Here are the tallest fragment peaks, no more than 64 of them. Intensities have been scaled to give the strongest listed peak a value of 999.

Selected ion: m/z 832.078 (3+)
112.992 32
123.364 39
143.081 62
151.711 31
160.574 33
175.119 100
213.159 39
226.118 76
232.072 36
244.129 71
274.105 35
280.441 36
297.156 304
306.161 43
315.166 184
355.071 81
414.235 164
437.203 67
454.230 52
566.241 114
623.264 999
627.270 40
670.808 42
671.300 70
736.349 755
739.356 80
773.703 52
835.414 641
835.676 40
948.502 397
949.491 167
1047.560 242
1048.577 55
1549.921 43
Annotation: {"175.119": "y1", "306.161": "y2", "437.203": "y3", "566.241": "y4", "623.264": "y5", "736.349": "y6", "835.414": "y7", "948.502": "y8", "1047.560": "y9", "143.081": "b2", "244.129": "b3", "315.166": "b4", "414.235": "b5", "226.118": "b3-H2O", "297.156": "b4-H2O", "739.356": "b8-H2O", "213.159": "VL internal", "274.105": "TGD internal"}
Proposed peptide: AATAVDDITGDGTTSAVLVIGEMMR
How sure: firm
PTMs: none; Chemical formula: C103H176N28O39S2; Explained intensity: 84%; Backbone bonds with an ion: 13 of 24; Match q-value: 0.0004; Taxon: Trypanosoma brucei; Precursor neutral mass: 2493.212 Da; Stretches of unproven order: D6-A16

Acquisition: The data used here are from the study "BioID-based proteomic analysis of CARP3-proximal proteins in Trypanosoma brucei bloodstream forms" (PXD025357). The sample was sourced from Trypanosoma brucei. Sample conditions: material: cells; time: bloodstream form. Digestion enzyme: trypsin. The peptides were measured on Q Exactive. These are deconvoluted peaks, so an ion of higher charge, the precursor included, can appear at its 1+ m/z.